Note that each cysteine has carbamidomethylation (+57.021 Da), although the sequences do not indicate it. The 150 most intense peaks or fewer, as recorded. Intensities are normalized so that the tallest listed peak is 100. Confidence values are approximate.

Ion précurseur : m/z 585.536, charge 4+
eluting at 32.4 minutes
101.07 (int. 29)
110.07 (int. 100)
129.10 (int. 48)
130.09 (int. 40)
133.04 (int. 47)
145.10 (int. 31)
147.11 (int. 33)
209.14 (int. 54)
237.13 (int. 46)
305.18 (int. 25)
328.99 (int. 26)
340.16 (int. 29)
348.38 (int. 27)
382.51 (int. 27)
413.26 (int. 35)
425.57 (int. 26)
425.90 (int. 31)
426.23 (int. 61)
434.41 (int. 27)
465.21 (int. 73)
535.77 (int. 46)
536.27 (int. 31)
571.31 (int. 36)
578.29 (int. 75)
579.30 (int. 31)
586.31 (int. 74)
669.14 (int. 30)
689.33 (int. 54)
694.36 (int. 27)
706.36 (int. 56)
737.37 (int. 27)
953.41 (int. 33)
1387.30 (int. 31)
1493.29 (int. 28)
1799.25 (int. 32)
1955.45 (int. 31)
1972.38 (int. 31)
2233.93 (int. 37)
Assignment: HVQLTHDKVEAQSCQLCGTK (90%)
Explained intensity: 48%
Bond coverage: 8 of 19
Protein match: PR domain zinc finger protein 15 (Prdm15, E9Q8T2)
Location: 883-902
Residues whose order the peaks leave open: H1-V2, Q3-Q12, G18-T19
Fragment assignments: 110.07 (imm. H) | 578.29 (y5) | 465.21 (y4) | 706.36 (y6) | 209.14 (a2) | 689.33 (y6-NH3) | 129.10 (y1-H2O) | 133.04 (imm. C(cam)) | 237.13 (b2) | 130.09 (y1-NH3) | 147.11 (y1) | 953.41 (y8) | 101.07 (imm. Q) | 737.37 (b13 2+) | 305.18 (y3)

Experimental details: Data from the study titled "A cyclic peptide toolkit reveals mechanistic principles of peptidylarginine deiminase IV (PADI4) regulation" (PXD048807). The specimen is from Mus musculus. Recorded for this sample: strain: E14 mouse embryonic stem cells; material: cell lysate; genotype: stable expression of human PADI4; extract: cyclic peptide pull-down. The peptides come from proteins digested with trypsin. Fragmentation was carried out by HCD, with Q Exactive as the instrument.